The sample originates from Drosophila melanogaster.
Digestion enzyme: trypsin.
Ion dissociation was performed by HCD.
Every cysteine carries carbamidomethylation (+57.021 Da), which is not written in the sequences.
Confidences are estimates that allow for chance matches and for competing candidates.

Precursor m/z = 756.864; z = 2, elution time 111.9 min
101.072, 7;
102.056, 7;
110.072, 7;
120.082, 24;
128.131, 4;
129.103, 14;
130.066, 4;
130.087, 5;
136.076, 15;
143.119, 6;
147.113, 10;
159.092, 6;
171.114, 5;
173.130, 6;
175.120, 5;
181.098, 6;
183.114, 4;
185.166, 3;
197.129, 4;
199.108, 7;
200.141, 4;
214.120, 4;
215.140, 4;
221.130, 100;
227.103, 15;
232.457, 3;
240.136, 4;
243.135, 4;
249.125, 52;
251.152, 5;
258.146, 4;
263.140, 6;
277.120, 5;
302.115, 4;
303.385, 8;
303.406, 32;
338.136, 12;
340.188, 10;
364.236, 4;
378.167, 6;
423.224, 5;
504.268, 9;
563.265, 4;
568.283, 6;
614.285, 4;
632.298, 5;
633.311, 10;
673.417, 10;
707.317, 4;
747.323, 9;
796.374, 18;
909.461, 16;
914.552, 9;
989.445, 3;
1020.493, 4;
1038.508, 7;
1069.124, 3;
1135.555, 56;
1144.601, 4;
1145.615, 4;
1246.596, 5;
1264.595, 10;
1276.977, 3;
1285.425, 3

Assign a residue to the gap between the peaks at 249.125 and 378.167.
Gap: 129.042 | Match: glutamate (E) | Residue mass: 129.043

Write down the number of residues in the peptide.
It contains 12 residues.

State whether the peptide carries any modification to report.
None.

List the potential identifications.
TFEPELYEDLEK
Probability correct: 99%

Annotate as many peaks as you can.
{"Imm-E": 102.056, "Imm-F": 120.082, "y1-H2O+": 129.103, "y1-NH3+": 130.087, "Imm-Y": 136.076, "y1+": 147.113, "int EP-CO": 199.108, "int EL-CO": 215.140, "a2+": 221.130, "int EP": 227.103, "int EL": 243.135, "b2+": 249.125, "y2-H2O+": 258.146, "int FE": 277.120, "int PEL": 340.188, "b3+": 378.167, "y4+": 504.268, "y9++": 568.283, "int PELYE": 632.298, "y5+": 633.311, "int PELYED": 747.323, "y6+": 796.374, "y7+": 909.461, "y8-H2O+": 1020.493, "y8+": 1038.508, "y9+": 1135.555, "y10-H2O+": 1246.596, "y10+": 1264.595}

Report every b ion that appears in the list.
b2 and b3.

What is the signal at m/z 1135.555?
m/z 1135.555 is assigned as y9+, that is, the last 9 residues (PELYEDLEK), charge 1+.

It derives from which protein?
Sideroflexin-2 (Sfxn2, Q9VVW3), residues 300 to 311.

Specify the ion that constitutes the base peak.
At m/z 221.130 the ion is a2+, which denotes the first 2 residues (TF), charge 1+, minus CO.